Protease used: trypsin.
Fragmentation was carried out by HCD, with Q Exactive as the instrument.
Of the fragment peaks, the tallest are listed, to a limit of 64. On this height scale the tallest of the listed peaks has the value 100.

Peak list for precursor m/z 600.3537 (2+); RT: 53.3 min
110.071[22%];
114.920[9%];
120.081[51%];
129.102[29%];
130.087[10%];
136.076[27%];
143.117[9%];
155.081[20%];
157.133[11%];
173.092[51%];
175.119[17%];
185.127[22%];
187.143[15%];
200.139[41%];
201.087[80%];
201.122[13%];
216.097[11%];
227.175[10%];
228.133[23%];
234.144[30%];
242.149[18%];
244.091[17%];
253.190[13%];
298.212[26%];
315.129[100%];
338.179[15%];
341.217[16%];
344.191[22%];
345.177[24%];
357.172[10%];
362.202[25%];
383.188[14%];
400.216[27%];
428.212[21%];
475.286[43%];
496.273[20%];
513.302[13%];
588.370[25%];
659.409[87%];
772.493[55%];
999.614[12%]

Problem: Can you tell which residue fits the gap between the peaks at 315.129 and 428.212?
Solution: Observed difference: 113.083. Matching residue: leucine or isoleucine (L/I). Residue mass: 113.084.

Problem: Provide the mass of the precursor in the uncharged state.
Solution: That works out to 1198.693 Da: (m/z − 1.00728) × 2.

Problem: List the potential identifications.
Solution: AENLIALLQSK
Estimated probability: 99%

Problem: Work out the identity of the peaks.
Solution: 129.102 -> y1-18, 130.087 -> y1-17, 157.133 -> internal-IA-28, 173.092 -> a2, 185.127 -> internal-IA, 200.139 -> internal-NL-28, 201.087 -> b2, 216.097 -> internal-QS, 227.175 -> internal-LI, 228.133 -> internal-NL, 234.144 -> y2, 242.149 -> internal-LQ, 244.091 -> internal-EN, 298.212 -> internal-LIA, 315.129 -> b3, 341.217 -> internal-NLI, 344.191 -> y3-18, 345.177 -> y3-17, 362.202 -> y3, 400.216 -> a4, 428.212 -> b4, 475.286 -> y4, 588.370 -> y5, 659.409 -> y6, 772.493 -> y7, 999.614 -> y9

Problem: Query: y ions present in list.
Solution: y2, y3, y4, y5, y6, y7 and y9.

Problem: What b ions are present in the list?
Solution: b2, b3 and b4.